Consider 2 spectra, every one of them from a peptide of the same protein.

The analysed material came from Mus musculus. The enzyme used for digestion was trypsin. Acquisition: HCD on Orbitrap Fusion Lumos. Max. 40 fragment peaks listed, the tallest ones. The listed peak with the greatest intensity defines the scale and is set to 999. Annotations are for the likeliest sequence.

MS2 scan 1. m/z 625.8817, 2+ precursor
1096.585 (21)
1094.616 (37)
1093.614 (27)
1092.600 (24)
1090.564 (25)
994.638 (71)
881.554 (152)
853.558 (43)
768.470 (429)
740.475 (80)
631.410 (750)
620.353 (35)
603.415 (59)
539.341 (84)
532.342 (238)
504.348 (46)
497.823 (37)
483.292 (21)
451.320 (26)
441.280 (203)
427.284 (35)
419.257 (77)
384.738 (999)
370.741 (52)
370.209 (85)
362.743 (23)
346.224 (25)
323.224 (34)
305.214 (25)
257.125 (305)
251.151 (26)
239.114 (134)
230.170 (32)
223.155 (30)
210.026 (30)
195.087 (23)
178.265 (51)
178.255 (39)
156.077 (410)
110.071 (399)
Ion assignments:
y1 +H 156.077
y2 +T 257.125
y3 +I 370.209
y4 +I 483.292
y5 +H 620.353
b1 +[+304.2071]-N 419.257
b2 +L 532.342
b3 +V 631.410
b4 +H 768.470
b4^2+ 384.738
b5 +I 881.554
b5^2+ 441.280
b6 +I 994.638
b6^2+ 497.823
y2-H2O 239.114
b7-H2O^2+ 539.341
a2 504.348
a3 603.415
a4 740.475
a5 853.558
HI-CO internal 223.155
HI internal 251.151
immonium H 110.071
tag ion 305.214
Top hit: [+304.2071]-NLVHIITH (prob. 99%)

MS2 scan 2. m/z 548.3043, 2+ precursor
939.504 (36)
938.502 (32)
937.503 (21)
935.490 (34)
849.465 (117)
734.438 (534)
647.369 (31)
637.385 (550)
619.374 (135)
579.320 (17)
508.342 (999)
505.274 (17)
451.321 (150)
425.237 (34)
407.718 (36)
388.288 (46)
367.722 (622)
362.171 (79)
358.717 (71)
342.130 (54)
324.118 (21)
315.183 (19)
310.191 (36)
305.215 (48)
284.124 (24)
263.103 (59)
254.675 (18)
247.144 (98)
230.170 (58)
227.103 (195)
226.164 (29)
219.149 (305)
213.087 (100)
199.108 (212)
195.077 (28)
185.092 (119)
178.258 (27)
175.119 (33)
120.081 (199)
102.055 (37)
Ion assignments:
y1 +K[+304.2071] 451.321
y2 +G 508.342
y3 +E 637.385
y4 +P 734.438
y4^2+ 367.722
y5 +D 849.465
y5^2+ 425.237
b2 +VF 247.144
b3 +D 362.171
y3-H2O 619.374
y4-H2O^2+ 358.717
a2 219.149
DP-CO internal 185.092
PE-CO internal 199.108
DP internal 213.087
PE internal 227.103
FD internal 263.103
PEG internal 284.124
DPE-H2O internal 324.118
DPE internal 342.130
immonium E 102.055
immonium F 120.081
tag ion 305.215
Top hit: VFDPEGK[+304.2071] (prob. 98%)

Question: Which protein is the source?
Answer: Myosin regulatory light chain 2, ventricular/cardiac muscle isoform (Myl2, P51667).

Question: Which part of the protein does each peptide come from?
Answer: VFDPEGK (105-111), NLVHIITH (154-161).

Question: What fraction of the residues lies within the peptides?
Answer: 15 of 166 residues, which is 9%.